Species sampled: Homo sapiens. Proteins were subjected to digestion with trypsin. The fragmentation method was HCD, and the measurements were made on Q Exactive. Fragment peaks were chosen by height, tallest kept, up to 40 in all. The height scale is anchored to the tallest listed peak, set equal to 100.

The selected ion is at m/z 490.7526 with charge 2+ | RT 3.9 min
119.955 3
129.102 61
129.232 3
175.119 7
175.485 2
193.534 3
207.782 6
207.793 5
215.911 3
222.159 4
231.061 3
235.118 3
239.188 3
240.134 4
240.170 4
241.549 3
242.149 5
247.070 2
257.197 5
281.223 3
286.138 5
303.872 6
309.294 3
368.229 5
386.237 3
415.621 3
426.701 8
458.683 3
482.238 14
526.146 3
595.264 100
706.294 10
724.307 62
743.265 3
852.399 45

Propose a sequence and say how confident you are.
1. KKEPYC(+57.02)R: 99%

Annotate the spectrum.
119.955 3 unknown
129.102 61 unknown
129.232 3 unknown
175.119 7 y1
175.485 2 unknown
193.534 3 unknown
207.782 6 unknown
207.793 5 unknown
215.911 3 unknown
222.159 4 unknown
231.061 3 unknown
235.118 3 unknown
239.188 3 b2-H2O
240.134 4 unknown
240.170 4 b2-NH3
241.549 3 unknown
242.149 5 b4++
247.070 2 unknown
257.197 5 b2
281.223 3 unknown
286.138 5 unknown
303.872 6 unknown
309.294 3 unknown
368.229 5 b3-H2O
386.237 3 b3
415.621 3 unknown
426.701 8 y6++
458.683 3 unknown
482.238 14 parent-NH3++
526.146 3 unknown
595.264 100 y4
706.294 10 y5-H2O
724.307 62 y5
743.265 3 unknown
852.399 45 y6

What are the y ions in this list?
y1, y4, y5 and y6.